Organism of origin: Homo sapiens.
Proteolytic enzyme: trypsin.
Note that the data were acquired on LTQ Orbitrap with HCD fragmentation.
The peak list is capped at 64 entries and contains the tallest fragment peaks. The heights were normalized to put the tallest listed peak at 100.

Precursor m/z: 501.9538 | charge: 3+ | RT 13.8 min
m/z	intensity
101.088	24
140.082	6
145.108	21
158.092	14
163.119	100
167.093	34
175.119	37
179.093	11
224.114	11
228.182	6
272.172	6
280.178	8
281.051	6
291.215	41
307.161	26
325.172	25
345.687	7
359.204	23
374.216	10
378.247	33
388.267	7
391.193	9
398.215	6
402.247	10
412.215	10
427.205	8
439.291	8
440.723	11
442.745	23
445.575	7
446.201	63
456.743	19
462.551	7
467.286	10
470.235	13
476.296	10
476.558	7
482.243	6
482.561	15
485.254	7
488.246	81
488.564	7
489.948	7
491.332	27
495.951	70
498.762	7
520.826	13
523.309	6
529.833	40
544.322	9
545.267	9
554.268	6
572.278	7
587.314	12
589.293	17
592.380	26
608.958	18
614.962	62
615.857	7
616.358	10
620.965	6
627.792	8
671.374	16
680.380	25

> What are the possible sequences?
1. [iTRAQ4plex]-EGDK[iTRAQ4plex]H[Carbamidomethyl]TLSK[iTRAQ4plex] (0.90)

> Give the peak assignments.
* 145.11 = cleaved tag
* 291.22 = y1
* 378.25 = y2
* 446.20 = b3
* 456.74 = b5(2+)
* 491.33 = y3
* 495.95 = precursor-18(3+)
* 520.83 = y6-18(2+)
* 529.83 = y6(2+)
* 592.38 = y4
* 615.86 = y8(2+)
* 616.36 = y8(2+) M+1

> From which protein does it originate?
Protein S100-A6 (S100A6, P06703), residues 23 to 31.

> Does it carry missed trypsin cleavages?
Missed after K4; count 1.